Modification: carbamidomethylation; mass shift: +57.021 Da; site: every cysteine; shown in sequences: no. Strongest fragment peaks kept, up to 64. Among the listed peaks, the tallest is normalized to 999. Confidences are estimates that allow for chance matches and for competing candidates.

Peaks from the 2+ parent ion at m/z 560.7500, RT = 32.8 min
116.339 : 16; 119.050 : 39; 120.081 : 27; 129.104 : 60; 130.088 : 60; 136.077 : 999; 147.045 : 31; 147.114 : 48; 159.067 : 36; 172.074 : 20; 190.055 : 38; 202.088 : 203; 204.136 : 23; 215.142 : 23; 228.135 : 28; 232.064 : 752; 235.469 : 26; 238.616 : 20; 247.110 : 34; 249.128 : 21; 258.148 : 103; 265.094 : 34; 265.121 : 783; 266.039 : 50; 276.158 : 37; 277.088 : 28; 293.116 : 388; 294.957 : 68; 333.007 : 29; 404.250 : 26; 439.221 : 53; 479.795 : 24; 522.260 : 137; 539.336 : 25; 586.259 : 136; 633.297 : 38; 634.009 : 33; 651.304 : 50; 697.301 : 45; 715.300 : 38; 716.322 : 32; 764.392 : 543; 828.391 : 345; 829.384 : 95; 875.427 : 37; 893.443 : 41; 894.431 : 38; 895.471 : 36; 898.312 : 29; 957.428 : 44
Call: YELEM[+15.9949]YEK
Confidence in the match: firm
Modified residues: oxidation on M5
Elemental formula: C50H73N9O18S
Intensity explained: 66%
Backbone bonds with an ion: 7 of 7
Order not shown by the fragments: none
Peak annotations:
129.104,y1-18
130.088,y1-17
136.077,imm(Y)
147.114,y1
258.148,y2-18
265.121,a2
276.158,y2
277.088,int EM[+15.9949]
293.116,b2
439.221,y3
522.260,y4-64
586.259,y4
651.304,y5-64
697.301,y5-18
715.300,y5
764.392,y6-64
828.391,y6
957.428,y7

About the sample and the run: The sample was prepared from Homo sapiens. For digestion, trypsin was used. Tandem mass spectra were obtained by HCD.